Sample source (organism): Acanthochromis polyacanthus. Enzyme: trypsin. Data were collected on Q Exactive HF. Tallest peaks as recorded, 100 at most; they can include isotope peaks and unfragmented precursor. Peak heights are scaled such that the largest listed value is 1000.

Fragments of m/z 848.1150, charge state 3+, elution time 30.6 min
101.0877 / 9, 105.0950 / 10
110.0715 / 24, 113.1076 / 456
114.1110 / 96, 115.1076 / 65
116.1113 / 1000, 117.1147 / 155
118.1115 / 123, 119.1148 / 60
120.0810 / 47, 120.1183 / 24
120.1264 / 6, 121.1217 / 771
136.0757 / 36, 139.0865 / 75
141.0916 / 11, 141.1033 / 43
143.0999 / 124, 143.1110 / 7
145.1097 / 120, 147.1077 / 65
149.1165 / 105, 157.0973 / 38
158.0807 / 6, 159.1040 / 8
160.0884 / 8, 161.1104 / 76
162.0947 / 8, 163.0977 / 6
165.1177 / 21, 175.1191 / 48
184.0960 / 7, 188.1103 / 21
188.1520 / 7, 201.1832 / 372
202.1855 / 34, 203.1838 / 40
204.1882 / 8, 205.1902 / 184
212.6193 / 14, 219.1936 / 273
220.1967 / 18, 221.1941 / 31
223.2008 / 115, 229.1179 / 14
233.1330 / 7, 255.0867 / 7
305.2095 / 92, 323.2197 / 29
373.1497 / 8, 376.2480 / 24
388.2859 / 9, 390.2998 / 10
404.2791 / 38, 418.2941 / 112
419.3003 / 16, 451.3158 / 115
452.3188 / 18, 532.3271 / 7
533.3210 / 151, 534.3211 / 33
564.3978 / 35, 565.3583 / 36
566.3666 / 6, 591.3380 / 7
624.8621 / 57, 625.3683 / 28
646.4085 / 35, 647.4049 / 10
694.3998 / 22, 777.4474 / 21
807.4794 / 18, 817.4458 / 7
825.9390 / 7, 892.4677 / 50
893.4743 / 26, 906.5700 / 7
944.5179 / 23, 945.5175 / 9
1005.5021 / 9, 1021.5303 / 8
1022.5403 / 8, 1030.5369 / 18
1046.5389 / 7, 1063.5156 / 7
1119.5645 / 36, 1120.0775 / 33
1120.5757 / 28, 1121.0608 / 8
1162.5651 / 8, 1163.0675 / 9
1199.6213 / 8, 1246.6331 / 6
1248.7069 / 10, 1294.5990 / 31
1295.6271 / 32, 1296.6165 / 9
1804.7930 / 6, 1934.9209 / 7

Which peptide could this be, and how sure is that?
[iTRAQ8plex]-LDLMDEGTDARDVLENK[iTRAQ8plex] (0.99)

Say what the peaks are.
- 116.11: reporter
- 121.12: reporter
- 113.11: reporter
- 117.11: reporter
- 533.32: b2
- 118.11: reporter
- 451.32: y1
- 418.29: b1
- 114.11: reporter
- 305.21: cleaved tag
- 115.11: reporter
- 119.11: reporter
- 624.86: y8++
- 892.47: b5
- 565.36: y2
- 646.41: b3
- 534.32: b2 13C
- 1294.60: b9
- 625.37: y8++ 13C
- 893.47: b5 13C
- 120.12: reporter
- 694.40: y3
- 777.45: b4
- 452.32: y1 13C
- 807.48: y4
- 419.30: b1 13C
- 1248.71: y8
- 390.30: a1
- 1005.50: y15++
- 1021.53: b6
- 1022.54: b6 13C
- 825.94: y12++
- 906.57: y5
- 566.37: y2 13C

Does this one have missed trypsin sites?
It contains 1, located after R11.